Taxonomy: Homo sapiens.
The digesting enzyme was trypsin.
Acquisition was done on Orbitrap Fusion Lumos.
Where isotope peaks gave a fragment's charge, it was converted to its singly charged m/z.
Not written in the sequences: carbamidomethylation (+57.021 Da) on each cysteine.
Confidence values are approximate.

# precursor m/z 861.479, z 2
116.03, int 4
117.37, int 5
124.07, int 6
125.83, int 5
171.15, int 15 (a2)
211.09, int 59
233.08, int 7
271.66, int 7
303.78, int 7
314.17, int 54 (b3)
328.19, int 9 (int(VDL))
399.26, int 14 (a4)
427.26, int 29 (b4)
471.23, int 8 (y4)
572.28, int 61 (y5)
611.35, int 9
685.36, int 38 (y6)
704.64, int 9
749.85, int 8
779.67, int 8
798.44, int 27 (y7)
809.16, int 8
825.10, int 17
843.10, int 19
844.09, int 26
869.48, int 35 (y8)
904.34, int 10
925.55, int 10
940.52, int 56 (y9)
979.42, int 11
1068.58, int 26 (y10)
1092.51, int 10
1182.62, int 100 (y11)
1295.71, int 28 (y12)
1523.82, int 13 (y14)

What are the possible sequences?
1) VVDLLNQAALITNDSK(+8), 99%

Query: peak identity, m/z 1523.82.
Ion y14 is the peak at m/z 1523.82: the last 14 residues (DLLNQAALITNDSK), charge 1+.

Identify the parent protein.
Symplekin (SYMPK, Q92797), residues 36 to 51.

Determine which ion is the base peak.
The ion y11 accounts for m/z 1182.62: the last 11 residues (NQAALITNDSK), charge 1+.